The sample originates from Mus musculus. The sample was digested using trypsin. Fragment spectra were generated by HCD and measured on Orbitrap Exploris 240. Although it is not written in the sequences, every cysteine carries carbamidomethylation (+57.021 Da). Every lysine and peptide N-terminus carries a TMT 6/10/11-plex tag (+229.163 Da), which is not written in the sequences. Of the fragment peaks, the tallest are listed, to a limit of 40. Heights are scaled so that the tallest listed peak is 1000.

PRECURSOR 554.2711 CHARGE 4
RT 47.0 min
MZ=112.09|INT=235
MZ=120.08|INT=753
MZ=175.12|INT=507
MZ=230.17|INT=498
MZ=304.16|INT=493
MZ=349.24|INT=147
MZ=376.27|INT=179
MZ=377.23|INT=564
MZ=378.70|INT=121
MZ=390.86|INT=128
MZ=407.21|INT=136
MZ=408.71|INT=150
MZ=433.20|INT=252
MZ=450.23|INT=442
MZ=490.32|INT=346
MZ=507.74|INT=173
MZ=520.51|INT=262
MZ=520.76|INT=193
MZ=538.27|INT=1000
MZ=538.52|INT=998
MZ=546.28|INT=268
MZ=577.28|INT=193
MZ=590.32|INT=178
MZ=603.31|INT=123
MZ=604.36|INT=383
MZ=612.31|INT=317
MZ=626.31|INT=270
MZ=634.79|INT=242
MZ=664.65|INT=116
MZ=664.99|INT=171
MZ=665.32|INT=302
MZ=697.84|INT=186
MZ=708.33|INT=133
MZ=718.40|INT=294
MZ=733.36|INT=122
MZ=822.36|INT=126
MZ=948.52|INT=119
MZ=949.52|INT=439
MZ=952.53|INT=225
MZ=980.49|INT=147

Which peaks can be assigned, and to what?
y1+	175.12
y2+	304.16
y3+	433.20
y4+	546.28
y6++	408.71
b1+	377.23
b2+	490.32
b3+	604.36
b4+	718.40
b6+	980.49
b8++	626.31
a1+	349.24
precursor-CH4SO++++	538.27
immonium R-NH3	112.09
immonium F	120.08
intact tag	230.17
precursor-CH4SO++++ isotope	538.52

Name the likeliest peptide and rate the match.
FLNNFDRDM(ox)NRLEER [99%]

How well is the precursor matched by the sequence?
Theory gives m/z 554.2785; the error is then -13.4 ppm.

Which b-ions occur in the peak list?
b1, b2, b3, b4, b6 and b8.

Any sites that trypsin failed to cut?
Cleavage was missed after R7 and R11, for a total of 2.

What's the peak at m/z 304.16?
The m/z 304.16 peak is y2+, meaning the last 2 residues (ER), charge 1+.